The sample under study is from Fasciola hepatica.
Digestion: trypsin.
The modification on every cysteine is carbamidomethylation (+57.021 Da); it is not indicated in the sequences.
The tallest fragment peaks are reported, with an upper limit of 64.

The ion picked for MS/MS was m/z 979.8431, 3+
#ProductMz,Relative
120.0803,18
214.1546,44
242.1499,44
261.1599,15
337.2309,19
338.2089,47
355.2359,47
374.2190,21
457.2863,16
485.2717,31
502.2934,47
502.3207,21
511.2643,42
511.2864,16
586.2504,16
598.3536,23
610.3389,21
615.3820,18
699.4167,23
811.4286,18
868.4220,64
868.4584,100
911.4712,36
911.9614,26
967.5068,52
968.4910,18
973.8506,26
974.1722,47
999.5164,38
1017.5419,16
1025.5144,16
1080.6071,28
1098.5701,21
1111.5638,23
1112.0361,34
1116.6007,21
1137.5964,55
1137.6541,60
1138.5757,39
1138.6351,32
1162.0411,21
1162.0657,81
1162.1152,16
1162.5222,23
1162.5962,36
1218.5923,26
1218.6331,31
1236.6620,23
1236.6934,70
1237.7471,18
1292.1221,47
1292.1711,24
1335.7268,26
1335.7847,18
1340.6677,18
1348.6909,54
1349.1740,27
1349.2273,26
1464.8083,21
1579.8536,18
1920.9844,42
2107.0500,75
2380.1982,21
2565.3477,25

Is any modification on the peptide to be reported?
The answer is no.

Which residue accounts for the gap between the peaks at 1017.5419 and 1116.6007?
A residue mass of 99.0684, that of valine (V), matches the observed gap of 99.0588.

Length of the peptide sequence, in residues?
Residues: 28.

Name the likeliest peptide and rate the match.
1. QIIFLTDGEVGNADEVVGLVGSNVHQAR: 99%

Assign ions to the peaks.
120.08 -> imm. F | 214.15 -> a2 | 242.15 -> b2 | 261.16 -> internal IF | 338.21 -> b3-17 | 355.24 -> b3 | 374.22 -> y3 | 485.27 -> b4-17 | 502.29 -> b4 | 511.26 -> y4 | 598.35 -> b5-17 | 610.34 -> y5 | 615.38 -> b5 | 699.42 -> b6-17 | 811.43 -> y7 | 868.42 -> y8 | 911.47 -> y18^2+ | 967.51 -> y9 | 973.85 -> prec-18^3+ | 974.17 -> prec-17^3+ | 999.52 -> b9-18 | 1017.54 -> b9 | 1025.51 -> y20^2+ | 1080.61 -> y10 | 1098.57 -> b10-18 | 1111.56 -> y22^2+ | 1116.60 -> b10 | 1137.60 -> y11 | 1162.07 -> y23^2+ | 1218.59 -> y24^2+ | 1236.69 -> y12 | 1292.12 -> y25^2+ | 1335.73 -> y13 | 1340.67 -> b13-18 | 1348.69 -> y26^2+ | 1464.81 -> y14 | 1920.98 -> y19 | 2107.05 -> y21

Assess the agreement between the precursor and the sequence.
+2.8 ppm, based on a calculated m/z of 979.8403.